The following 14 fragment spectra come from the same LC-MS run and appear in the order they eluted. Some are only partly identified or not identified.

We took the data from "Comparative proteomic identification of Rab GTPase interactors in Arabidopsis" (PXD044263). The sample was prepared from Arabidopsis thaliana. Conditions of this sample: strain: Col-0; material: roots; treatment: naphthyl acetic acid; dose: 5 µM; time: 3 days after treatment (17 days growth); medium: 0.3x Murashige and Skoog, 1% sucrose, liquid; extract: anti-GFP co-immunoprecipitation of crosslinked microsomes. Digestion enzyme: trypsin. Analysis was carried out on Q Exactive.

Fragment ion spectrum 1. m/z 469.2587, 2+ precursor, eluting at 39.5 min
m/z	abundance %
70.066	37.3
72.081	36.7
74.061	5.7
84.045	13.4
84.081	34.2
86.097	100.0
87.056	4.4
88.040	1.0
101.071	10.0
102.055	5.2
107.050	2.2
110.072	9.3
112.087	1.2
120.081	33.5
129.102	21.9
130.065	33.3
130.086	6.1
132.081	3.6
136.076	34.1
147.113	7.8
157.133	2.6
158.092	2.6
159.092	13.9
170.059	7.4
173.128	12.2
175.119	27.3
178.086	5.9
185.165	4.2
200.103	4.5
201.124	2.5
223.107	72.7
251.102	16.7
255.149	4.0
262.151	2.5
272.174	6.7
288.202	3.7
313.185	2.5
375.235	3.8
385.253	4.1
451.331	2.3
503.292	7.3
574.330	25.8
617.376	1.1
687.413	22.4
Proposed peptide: SYLAQISR [0.85]; alternatively SYLAQVTR [0.10]
Calculated monoisotopic mass: 936.5029 Da | Backbone bonds with an ion: 6 of 7 | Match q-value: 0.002
Assignments (top candidate): 84.045 Q-NH3 immonium | 86.097 L/I immonium | 101.071 Q immonium | 112.087 R-NH3 immonium | 136.076 Y immonium | 158.092 y1-NH3 | 173.128 IS-CO internal | 175.119 y1 | 200.103 AQ internal | 201.124 IS internal | 223.107 a2 | 251.102 b2 | 262.151 y2 | 313.185 LAQ internal | 375.235 y3 | 503.292 y4 | 574.330 y5 | 687.413 y6

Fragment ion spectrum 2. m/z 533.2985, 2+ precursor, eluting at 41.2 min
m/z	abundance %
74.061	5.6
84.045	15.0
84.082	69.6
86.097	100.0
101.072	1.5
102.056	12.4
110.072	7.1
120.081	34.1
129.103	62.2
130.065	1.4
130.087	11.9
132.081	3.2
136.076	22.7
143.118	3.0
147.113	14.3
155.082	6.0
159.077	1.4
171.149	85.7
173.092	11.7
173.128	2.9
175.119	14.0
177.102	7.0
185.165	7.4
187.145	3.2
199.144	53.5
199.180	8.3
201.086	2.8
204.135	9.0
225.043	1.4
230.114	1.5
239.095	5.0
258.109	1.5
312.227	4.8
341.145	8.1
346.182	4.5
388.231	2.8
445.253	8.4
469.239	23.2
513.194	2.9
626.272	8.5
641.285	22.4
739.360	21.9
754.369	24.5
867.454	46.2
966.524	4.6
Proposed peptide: none found

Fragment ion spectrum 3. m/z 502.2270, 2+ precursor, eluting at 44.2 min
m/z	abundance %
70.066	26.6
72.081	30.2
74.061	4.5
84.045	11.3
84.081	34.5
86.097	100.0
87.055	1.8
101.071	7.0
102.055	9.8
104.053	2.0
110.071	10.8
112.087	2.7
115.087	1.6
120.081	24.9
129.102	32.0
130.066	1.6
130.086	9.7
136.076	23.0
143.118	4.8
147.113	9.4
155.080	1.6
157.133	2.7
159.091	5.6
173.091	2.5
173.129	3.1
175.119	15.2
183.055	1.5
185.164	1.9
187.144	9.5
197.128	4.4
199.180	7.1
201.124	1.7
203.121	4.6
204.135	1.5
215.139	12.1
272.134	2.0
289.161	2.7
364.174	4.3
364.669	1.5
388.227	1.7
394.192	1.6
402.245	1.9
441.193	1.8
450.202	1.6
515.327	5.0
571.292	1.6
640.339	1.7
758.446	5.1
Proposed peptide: no reliable match

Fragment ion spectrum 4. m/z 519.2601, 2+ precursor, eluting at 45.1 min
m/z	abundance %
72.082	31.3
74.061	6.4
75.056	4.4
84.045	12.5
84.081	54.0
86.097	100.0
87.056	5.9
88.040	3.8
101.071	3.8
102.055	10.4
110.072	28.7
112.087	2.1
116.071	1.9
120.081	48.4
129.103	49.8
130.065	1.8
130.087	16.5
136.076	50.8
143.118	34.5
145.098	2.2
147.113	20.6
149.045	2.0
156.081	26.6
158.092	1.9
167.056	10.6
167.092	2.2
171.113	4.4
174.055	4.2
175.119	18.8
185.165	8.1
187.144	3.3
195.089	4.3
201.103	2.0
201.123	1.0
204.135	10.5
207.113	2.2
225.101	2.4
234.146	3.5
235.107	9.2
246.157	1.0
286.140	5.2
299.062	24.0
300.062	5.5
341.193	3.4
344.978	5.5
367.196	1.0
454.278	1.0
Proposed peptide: no reliable match

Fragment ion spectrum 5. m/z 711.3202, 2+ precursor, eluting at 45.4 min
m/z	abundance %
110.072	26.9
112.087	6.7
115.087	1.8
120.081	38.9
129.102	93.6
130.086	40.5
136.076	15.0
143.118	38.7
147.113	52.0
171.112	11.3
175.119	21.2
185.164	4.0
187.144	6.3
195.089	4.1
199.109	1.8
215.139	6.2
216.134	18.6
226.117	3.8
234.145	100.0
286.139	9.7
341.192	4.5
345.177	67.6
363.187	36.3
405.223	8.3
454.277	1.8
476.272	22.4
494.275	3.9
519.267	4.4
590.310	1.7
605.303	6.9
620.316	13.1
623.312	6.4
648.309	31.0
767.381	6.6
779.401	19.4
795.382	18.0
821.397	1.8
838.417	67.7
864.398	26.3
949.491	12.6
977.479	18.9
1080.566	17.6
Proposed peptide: no reliable match

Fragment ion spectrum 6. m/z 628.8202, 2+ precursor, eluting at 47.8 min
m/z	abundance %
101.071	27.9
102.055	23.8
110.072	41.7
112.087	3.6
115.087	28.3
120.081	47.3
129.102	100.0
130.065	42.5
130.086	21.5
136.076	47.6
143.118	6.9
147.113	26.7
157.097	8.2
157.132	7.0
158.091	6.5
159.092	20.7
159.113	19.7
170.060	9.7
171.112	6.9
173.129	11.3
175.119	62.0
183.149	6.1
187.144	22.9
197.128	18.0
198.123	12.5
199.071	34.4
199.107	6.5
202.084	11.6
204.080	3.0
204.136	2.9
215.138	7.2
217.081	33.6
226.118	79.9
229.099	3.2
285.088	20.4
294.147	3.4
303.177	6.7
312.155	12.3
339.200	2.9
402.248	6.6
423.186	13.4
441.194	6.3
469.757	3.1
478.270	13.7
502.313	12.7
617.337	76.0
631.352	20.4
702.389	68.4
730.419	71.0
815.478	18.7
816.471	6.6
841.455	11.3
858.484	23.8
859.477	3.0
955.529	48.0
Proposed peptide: WDPQISQVAGR [0.95]
Calculated monoisotopic mass: 1255.6309 Da | Backbone bonds with an ion: 7 of 10 | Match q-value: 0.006
Assignments: 101.071 Q immonium | 112.087 R-NH3 immonium | 158.091 y1-NH3 | 159.092 W immonium | 175.119 y1 | 303.177 y3 | 339.200 PQI internal | 402.248 y4 | 469.757 y9-NH3++ | 478.270 y9++ | 617.337 y6 | 730.419 y7 | 841.455 y8-NH3 | 858.484 y8 | 955.529 y9

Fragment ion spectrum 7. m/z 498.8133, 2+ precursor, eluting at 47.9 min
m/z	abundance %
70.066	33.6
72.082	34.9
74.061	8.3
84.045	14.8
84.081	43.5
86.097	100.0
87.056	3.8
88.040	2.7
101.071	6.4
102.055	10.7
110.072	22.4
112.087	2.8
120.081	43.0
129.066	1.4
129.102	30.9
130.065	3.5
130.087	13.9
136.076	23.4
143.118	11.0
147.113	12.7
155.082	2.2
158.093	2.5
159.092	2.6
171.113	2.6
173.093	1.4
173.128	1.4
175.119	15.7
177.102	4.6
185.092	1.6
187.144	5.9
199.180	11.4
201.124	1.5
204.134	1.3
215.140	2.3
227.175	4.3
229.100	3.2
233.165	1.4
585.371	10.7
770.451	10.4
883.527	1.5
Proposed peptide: ILGQPSLIR [0.60]
Assignments: 70.066 P immonium | 84.045 Q-NH3 immonium | 86.097 L/I immonium | 101.071 Q immonium | 112.087 R-NH3 immonium | 158.093 y1-NH3 | 175.119 y1 | 199.180 a2 | 227.175 b2 | 585.371 y5 | 770.451 y7

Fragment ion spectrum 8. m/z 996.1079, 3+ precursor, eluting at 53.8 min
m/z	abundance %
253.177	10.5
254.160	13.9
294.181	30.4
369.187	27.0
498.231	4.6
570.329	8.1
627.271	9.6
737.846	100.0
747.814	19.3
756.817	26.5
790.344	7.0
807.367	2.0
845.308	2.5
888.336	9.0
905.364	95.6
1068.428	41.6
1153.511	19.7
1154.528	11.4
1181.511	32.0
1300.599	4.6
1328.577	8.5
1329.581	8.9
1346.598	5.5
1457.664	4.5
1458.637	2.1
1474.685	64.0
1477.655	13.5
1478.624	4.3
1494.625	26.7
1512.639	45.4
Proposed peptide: no reliable match

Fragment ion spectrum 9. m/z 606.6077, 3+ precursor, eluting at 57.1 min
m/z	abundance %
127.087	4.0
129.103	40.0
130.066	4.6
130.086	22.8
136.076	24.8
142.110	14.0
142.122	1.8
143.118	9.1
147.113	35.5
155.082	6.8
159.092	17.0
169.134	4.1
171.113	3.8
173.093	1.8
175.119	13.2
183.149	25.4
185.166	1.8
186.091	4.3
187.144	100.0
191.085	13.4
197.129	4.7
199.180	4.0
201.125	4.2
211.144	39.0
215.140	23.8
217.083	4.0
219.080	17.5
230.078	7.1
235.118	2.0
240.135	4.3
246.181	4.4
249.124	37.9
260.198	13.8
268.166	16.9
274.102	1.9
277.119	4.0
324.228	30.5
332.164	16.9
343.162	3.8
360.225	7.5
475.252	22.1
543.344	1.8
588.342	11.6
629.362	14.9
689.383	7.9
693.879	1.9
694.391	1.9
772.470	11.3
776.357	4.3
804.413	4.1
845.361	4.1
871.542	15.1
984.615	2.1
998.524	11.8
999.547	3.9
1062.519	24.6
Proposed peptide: not identified

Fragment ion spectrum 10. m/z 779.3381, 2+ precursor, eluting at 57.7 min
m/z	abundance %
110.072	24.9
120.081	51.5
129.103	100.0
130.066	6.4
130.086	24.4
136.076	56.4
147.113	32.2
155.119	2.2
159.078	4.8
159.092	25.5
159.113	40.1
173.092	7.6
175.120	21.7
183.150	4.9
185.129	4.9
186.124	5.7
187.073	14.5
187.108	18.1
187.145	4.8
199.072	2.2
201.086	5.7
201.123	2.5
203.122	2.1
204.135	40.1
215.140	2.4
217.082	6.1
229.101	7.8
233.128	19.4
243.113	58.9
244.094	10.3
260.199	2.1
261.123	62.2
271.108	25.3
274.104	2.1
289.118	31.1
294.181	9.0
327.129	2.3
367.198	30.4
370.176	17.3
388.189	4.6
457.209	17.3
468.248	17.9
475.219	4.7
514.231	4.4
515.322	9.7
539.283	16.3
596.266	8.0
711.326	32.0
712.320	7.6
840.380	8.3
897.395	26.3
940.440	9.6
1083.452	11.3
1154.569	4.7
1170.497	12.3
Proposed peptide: unassigned

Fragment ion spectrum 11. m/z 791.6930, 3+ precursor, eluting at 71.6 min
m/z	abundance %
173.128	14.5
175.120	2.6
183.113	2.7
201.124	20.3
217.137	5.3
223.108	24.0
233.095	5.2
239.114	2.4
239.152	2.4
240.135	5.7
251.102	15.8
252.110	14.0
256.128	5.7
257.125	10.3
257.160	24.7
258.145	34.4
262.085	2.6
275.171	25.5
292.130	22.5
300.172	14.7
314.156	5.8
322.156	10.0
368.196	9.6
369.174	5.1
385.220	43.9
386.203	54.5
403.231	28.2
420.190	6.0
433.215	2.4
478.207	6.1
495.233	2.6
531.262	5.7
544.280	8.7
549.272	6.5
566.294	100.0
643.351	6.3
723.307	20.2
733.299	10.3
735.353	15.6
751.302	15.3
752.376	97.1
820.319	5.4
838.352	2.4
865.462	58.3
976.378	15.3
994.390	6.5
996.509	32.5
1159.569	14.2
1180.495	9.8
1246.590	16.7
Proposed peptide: unassigned

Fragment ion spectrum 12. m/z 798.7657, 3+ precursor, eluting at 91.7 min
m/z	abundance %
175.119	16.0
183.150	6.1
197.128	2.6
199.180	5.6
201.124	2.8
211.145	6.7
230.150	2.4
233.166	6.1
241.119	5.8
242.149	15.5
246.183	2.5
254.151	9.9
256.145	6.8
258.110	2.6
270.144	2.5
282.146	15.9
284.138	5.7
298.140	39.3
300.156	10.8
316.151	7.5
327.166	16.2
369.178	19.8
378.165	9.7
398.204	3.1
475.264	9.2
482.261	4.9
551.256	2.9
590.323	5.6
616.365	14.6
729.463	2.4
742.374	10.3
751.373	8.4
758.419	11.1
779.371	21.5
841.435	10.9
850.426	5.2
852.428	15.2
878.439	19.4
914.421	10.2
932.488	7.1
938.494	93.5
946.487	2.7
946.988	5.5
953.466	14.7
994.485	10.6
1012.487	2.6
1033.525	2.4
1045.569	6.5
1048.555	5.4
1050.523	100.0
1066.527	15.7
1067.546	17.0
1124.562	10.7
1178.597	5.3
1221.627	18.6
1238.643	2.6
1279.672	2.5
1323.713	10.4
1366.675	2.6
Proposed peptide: not identified

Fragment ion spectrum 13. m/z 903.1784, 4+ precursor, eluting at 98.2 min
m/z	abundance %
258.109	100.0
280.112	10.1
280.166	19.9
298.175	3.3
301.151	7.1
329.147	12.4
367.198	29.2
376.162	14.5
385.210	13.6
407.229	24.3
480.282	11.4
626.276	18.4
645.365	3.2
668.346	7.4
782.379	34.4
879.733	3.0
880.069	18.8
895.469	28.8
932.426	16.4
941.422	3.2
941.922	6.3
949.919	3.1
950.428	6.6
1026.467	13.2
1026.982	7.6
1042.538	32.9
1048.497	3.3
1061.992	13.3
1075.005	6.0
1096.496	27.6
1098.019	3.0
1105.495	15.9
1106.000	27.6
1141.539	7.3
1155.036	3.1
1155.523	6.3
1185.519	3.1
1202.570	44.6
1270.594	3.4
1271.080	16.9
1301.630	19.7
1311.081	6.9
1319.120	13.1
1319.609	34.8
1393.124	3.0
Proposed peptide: no confident match

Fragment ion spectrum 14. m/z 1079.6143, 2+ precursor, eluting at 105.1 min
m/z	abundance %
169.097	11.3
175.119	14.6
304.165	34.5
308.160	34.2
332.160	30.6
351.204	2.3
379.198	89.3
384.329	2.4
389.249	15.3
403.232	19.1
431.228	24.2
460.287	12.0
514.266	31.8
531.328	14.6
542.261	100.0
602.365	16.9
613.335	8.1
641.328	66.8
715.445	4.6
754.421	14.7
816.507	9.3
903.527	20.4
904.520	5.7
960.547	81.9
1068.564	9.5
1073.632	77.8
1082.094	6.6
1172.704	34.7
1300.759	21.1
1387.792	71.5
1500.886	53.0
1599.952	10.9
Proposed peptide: QVPAYVISQVIGSTLAAATLR [0.99]
Calculated monoisotopic mass: 2157.2158 Da | Backbone bonds with an ion: 15 of 20 | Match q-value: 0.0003
Assignments: 169.097 PA internal | 175.119 y1 | 308.160 b3-NH3 | 332.160 PAY internal | 379.198 b4-NH3 | 389.249 y3 | 431.228 VPAY internal | 460.287 y4 | 531.328 y5 | 542.261 b5-NH3 | 602.365 y6 | 641.328 b6-NH3 | 715.445 y7 | 754.421 b7-NH3 | 816.507 y8 | 903.527 y9 | 960.547 y10 | 1068.564 b10-NH3 | 1073.632 y11 | 1172.704 y12 | 1300.759 y13 | 1387.792 y14 | 1500.886 y15 | 1599.952 y16